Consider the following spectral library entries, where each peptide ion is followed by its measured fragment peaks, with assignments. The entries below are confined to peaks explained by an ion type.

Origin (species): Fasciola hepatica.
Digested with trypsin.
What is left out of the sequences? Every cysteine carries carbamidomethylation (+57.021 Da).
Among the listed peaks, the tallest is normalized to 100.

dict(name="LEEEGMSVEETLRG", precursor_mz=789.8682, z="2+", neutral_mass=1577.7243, peaks=[(241.083, 9, "int(EE-H2O)"), (259.091, 27, "int(EE)"), (372.171, 36, "b3"), (446.275, 19, "y4"), (483.206, 13, "b4-H2O"), (575.312, 18, "y5"), (689.284, 36, "b6"), (704.369, 31, "y6"), (758.298, 13, "b7-H2O"), (780.871, 22, "p-H2O++"), (803.422, 67, "y7"), (890.455, 82, "y8"), (1004.438, 14, "b9"), (1021.512, 19, "y9"), (1078.518, 85, "y10"), (1189.562, 13, "y11-H2O"), (1207.559, 60, "y11"), (1216.508, 9, "b11-H2O"), (1336.603, 100, "y12"), (1465.638, 13, "y13")])
Reliability: almost certain, 99%

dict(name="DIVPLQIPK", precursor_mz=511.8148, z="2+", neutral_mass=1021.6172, peaks=[(201.124, 18, "a2"), (229.120, 43, "b2"), (244.166, 5, "y2"), (328.189, 30, "b3"), (339.201, 7, "int(PLQ)"), (357.248, 5, "y3"), (425.240, 3, "b4"), (452.290, 8, "int(PLQI)"), (695.442, 100, "y6"), (794.524, 14, "y7")])
Reliability: almost certain, 99%

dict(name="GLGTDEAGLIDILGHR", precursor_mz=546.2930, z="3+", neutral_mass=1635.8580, peaks=[(143.118, 21, "a2"), (171.113, 13, "b2"), (329.186, 5, "b4"), (355.696, 3, "y6++"), (369.195, 14, "y3"), (399.227, 3, "int(GLID)"), (403.149, 3, "int(GTDE)"), (482.285, 13, "y4"), (497.296, 4, "y9++"), (595.366, 12, "y5"), (597.344, 5, "y11++"), (626.279, 6, "b7-H2O"), (644.287, 3, "b7"), (683.303, 3, "b8-H2O"), (710.395, 32, "y6"), (796.380, 3, "b9-H2O"), (823.479, 23, "y7"), (909.474, 2, "b10-H2O"), (936.572, 6, "y8"), (993.571, 17, "y9"), (1042.521, 3, "b11"), (1137.572, 3, "b12-H2O"), (1155.579, 1, "b12"), (1193.680, 2, "y11"), (1308.684, 18, "y12"), (1409.744, 15, "y13"), (1448.740, 10, "y14-H2O"), (1466.761, 100, "y14"), (1636.867, 16, "p")])
Reliability: almost certain, 99%

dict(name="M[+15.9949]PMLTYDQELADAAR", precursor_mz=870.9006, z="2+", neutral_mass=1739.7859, peaks=[(175.118, 5, "y1"), (245.097, 21, "b2"), (246.156, 3, "y2"), (346.181, 4, "int(MLT)"), (348.137, 3, "a3"), (376.132, 19, "b3"), (432.220, 8, "y4"), (461.222, 6, "a4"), (489.223, 19, "b4"), (503.264, 11, "y5"), (590.266, 9, "b5"), (616.352, 9, "y6"), (745.381, 14, "y7"), (753.339, 4, "b6"), (838.902, 12, "p-CH4SO++"), (856.410, 8, "y8-NH3"), (868.371, 4, "b7"), (873.442, 34, "y8"), (988.466, 18, "y9"), (1125.459, 5, "b9"), (1151.539, 37, "y10"), (1252.569, 100, "y11"), (1348.631, 6, "y12-NH3"), (1365.679, 21, "y12"), (1424.633, 7, "b12"), (1496.693, 23, "y13"), (1593.763, 5, "y14")])
Reliability: almost certain, 99%